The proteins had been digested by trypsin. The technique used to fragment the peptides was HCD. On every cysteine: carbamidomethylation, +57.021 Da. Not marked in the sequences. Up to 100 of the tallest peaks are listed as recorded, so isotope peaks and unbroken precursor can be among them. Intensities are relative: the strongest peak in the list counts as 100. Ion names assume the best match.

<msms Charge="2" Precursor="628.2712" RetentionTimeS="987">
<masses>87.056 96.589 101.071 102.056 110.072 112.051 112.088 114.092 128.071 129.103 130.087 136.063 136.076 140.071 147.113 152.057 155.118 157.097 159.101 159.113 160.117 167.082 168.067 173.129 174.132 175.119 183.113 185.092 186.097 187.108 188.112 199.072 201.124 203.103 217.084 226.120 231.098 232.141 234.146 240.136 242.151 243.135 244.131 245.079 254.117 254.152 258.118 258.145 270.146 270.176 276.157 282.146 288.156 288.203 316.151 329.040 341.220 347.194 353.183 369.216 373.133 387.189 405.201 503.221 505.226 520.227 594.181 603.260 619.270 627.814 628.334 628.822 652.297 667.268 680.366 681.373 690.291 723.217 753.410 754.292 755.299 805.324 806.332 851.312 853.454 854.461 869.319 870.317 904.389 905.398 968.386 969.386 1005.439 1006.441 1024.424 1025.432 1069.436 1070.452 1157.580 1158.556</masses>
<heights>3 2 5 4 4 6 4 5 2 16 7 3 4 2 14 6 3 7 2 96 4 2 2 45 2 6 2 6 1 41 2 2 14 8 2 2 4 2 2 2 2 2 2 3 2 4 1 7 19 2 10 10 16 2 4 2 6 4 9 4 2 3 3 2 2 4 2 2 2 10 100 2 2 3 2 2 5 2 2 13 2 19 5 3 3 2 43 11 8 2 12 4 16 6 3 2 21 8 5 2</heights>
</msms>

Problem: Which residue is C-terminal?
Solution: Lysine (K).

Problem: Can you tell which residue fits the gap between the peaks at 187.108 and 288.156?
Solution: The gap is 101.048, which matches threonine (T), residue mass 101.048.

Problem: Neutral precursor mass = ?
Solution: M = (m/z − 1.00728) × 2 = 1254.528 Da.

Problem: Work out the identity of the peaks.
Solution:
y1 +K 147.113
y2 +E 276.157
y3 +E 405.201
y4 +D 520.227
y5 +M(+15.99) 667.268
y6 +S 754.292
y7 +D 869.319
y8 +V 968.386
y9 +T 1069.436
b2 +SV 187.108
b3 +T 288.156
y1-H2O 129.103
y1-NH3 130.087
y2-H2O 258.145
y3-H2O 387.189
y5-CH4SO 603.260
y6-CH4SO 690.291
y7-CH4SO 805.324
y7-H2O 851.312
y8-CH4SO 904.389
y9-CH4SO 1005.439
b3-H2O 270.146
b4-H2O 369.216
a2 159.113
parent-H2O 2+ 619.270
int VT-CO 173.129
int VT-H2O 183.113
int VT 201.124
int DE-CO 217.084
int DE 245.079
int TVD 316.151
imm(E) 102.056
a2 iso1 160.117
int VT-CO iso1 174.132
b2 iso1 188.112
y6 iso1 755.299
y7-CH4SO iso1 806.332
y7 iso1 870.317
y8-CH4SO iso1 905.398
y8 iso1 969.386
y9-CH4SO iso1 1006.441

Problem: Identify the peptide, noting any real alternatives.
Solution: SVTVDSM(+15.99)DEEK (99%)